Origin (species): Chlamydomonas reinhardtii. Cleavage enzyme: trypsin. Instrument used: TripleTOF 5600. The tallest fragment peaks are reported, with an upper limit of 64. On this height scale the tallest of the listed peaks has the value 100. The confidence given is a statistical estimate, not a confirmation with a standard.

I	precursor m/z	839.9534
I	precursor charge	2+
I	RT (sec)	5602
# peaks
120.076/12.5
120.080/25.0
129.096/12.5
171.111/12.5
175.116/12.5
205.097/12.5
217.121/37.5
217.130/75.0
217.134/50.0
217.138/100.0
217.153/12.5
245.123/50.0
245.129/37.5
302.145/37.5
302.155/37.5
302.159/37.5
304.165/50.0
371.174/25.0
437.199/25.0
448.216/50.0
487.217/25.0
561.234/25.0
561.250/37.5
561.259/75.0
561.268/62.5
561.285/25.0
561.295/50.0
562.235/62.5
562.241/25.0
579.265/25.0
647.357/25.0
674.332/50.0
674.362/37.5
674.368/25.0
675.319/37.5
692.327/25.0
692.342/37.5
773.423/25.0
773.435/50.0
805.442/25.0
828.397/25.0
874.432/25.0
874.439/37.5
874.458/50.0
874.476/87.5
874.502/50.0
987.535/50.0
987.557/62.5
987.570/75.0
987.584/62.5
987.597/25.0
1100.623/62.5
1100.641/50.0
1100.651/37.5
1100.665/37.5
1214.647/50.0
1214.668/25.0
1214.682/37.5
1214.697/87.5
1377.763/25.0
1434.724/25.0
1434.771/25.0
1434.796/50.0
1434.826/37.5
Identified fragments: 175.116: y1, 304.165: y2, 561.259: y5, 773.423: y7, 874.458: y8, 987.557: y9, 1100.623: y10, 1214.668: y11, 1377.763: y12, 1434.771: y13, 245.129: b2, 302.145: b3, 579.265: b5, 692.342: b6, 487.217: y4-NH3, 561.250: b5-H2O, 562.235: b5-NH3, 674.332: b6-H2O, 675.319: b6-NH3, 987.535: b9-H2O, 217.134: a2, 120.080: Imm-F
Matches:
  PFGYNLLTVLGAEER (secure)
Elemental formula: C77H119N19O23
Monoisotopic mass: 1677.8726 Da
Error: +11.7 ppm
Explained intensity: 35%
Protein's organism: Chlamydomonas reinhardtii
Observed mass: 1677.892 Da
Peptide ends: one end was not made by the enzyme
Residues whose order the peaks leave open: P1-F2, V9-L10, G11-E13